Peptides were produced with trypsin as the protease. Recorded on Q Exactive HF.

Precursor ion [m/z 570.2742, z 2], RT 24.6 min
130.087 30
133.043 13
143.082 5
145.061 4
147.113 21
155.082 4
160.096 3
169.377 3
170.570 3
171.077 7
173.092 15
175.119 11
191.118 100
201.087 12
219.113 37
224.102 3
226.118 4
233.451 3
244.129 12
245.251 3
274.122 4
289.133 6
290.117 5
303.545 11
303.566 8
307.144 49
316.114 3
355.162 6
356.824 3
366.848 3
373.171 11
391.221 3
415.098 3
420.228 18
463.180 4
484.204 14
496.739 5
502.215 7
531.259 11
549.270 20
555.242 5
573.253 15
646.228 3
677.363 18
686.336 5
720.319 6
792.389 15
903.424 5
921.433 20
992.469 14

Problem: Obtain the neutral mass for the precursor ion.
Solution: Applying (m/z − 1.00728) × 2 yields 1138.534 Da.

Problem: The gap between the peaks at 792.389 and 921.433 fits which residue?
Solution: They sit 129.044 apart, and that matches glutamate (E) (residue mass 129.043).

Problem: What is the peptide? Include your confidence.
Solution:
- FAEDKEIC(cam)K (confidence 99%)

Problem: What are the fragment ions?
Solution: 130.087 y1-NH3; 133.043 imm. C(cam); 147.113 y1; 173.092 internal-AE-CO; 191.118 a2; 201.087 internal-AE; 219.113 b2; 244.129 internal-DK; 274.122 internal-IC(cam); 289.133 y2-H2O; 290.117 y2-NH3; 307.144 y2; 316.114 internal-AED; 355.162 internal-EDK-H2O; 373.171 internal-EDK; 420.228 y3; 463.180 b4; 496.739 y8 2+; 502.215 internal-EDKE; 531.259 y4-H2O; 549.270 y4; 677.363 y5; 720.319 b6; 792.389 y6; 903.424 y7-H2O; 921.433 y7; 992.469 y8